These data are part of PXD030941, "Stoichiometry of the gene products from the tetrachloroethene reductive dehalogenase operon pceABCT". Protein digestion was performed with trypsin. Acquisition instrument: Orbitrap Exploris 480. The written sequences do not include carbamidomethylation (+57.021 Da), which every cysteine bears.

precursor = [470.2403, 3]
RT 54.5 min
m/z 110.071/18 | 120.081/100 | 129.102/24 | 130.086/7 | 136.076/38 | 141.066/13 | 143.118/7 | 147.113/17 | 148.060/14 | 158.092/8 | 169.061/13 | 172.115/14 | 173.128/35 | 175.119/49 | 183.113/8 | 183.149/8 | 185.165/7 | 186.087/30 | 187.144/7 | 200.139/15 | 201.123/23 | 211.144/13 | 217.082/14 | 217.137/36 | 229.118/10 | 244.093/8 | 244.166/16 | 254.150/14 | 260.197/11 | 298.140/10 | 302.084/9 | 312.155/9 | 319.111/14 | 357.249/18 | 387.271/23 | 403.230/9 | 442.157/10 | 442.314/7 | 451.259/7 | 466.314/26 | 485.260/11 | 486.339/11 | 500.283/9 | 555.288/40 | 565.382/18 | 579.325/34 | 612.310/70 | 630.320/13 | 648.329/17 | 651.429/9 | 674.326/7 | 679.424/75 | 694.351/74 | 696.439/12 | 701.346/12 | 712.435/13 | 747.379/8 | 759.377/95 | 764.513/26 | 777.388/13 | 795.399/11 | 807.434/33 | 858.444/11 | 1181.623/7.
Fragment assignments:
y1: 175.119
y3: 403.230
y6: 648.329
y7: 795.399
b2: 186.087
y6-H2O: 630.320
y7-H2O: 777.388
b2-NH3: 169.061
a2: 158.092
Imm-F: 120.081
Possible identities:
* ANIDTVFGSTLDR [fairly high, 90%]
Modifications: none
Formula: C60H97N17O22
Calculated monoisotopic mass: 1407.6994 Da
Bonds covered: 5 of 12
Measured neutral mass: 1407.699 Da
Residues the ladder does not order: A1-N2, I3-V6, G8-T10, L11-D12